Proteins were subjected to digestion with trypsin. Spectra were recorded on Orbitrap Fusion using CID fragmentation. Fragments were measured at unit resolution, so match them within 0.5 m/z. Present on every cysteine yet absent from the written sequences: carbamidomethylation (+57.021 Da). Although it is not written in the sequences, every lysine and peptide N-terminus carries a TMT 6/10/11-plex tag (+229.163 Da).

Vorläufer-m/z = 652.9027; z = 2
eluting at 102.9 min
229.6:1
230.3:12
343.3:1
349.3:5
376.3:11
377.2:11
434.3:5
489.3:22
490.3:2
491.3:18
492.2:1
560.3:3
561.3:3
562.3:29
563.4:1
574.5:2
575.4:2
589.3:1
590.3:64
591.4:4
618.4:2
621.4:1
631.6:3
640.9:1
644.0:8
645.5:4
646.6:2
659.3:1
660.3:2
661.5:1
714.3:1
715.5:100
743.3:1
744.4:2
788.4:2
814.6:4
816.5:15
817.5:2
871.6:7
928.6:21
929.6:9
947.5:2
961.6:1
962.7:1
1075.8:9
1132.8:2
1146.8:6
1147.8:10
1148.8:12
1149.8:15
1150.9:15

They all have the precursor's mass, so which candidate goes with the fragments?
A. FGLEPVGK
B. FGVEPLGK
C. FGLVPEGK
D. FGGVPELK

(D)

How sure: 99%
Peaks accounted for: 349.3 is a1, 376.3 is y1, 377.2 is b1, 434.3 is b2, 489.3 is y2, 490.3 is y2 isotope, 491.3 is b3, 492.2 is b3 isotope, 562.3 is a4, 590.3 is b4, 591.4 is b4 isotope, 618.4 is y3, 644.0 is p-H2O++, 715.5 is y4, 814.6 is y5, 816.5 is b6, 817.5 is b6 isotope, 871.6 is y6, 928.6 is y7